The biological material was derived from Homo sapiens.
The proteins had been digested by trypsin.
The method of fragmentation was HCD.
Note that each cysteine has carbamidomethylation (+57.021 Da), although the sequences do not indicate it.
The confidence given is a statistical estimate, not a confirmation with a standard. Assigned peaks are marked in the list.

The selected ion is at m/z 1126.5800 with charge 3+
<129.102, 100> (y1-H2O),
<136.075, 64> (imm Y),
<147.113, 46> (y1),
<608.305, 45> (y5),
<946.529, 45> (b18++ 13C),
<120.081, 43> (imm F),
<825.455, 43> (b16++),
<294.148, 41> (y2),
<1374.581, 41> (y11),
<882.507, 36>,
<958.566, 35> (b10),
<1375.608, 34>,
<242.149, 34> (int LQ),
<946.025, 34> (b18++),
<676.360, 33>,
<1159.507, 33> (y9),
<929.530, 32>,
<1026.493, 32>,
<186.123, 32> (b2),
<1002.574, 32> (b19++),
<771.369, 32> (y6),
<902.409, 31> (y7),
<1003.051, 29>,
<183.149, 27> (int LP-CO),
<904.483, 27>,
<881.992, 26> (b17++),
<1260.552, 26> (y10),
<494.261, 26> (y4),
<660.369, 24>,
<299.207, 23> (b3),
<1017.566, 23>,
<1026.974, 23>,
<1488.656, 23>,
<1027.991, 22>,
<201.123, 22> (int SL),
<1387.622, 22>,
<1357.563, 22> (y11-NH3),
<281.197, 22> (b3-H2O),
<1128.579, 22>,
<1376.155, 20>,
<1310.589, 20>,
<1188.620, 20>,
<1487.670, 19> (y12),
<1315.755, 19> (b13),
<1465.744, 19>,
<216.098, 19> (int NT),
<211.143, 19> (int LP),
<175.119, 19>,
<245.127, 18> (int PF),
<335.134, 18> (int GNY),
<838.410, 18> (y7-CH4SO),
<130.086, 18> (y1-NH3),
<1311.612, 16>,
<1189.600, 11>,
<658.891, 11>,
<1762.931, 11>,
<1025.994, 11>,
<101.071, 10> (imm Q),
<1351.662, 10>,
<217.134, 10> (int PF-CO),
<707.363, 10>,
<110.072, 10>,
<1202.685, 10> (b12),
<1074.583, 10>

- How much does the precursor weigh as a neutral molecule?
  A neutral mass of 3376.718 Da follows from (m/z − 1.00728) × 3.

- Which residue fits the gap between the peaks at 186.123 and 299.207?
  Difference 113.084, in line with leucine or isoleucine (L/I) (residue mass 113.084).

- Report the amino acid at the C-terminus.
  K (lysine).

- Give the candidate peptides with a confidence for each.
  * GKLPPGPTPLPFIGNYLQLNTEQMYNSLM[Oxidation]K, probability 99%

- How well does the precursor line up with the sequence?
  The calculated m/z comes out at 1126.5806, for an error of -0.5 ppm.